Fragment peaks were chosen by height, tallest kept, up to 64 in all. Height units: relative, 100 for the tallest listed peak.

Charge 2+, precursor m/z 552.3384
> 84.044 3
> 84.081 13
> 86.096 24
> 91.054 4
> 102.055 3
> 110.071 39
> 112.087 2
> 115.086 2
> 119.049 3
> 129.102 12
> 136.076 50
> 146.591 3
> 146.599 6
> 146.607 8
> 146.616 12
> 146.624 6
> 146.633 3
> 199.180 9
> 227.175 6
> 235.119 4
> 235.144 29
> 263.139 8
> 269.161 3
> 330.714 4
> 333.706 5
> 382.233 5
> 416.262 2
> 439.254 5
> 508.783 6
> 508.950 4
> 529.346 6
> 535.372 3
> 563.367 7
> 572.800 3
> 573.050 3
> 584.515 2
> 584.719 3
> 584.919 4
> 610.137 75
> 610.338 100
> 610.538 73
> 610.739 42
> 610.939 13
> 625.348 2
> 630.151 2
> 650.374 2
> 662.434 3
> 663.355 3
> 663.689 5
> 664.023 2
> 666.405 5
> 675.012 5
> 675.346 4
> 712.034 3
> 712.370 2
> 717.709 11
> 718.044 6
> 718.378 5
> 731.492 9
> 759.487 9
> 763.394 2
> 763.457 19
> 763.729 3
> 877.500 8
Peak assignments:
ion	m/z
y3	416.262
y4	529.346
y5	666.405
y5(2+)	333.706
y6	763.457
y6(2+)	382.233
y7	877.500
y7(2+)	439.254
b2	227.175
a2	199.180
immonium Q-NH3	84.044
immonium L/I	86.096
immonium H	110.071
immonium R-NH3	112.087
Call: LLNPHLRQL [almost certain]
PTMs: none; Theoretical neutral mass: 1102.6611 Da; Intensity explained: 19%; Bond coverage: 5 of 8; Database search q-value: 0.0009; Neutral mass: 1102.662 Da; Order taken from the database: R7-L9

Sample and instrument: Derived from Homo sapiens. The sample: run type: fraction series; strain: SK-N-MC expressing HLA-A*02:01; material: cells; health: Ewing sarcoma; treatment: interferon gamma; dose: 100 IU/mL; time: 24 h; extract: HLA class I peptides (bb7.2 immunoprecipitation); fraction: 10. Keep in mind that nobody digested this sample with a protease before measuring it. The peptide ions were fragmented by HCD; the mass spectrometer was Orbitrap Fusion.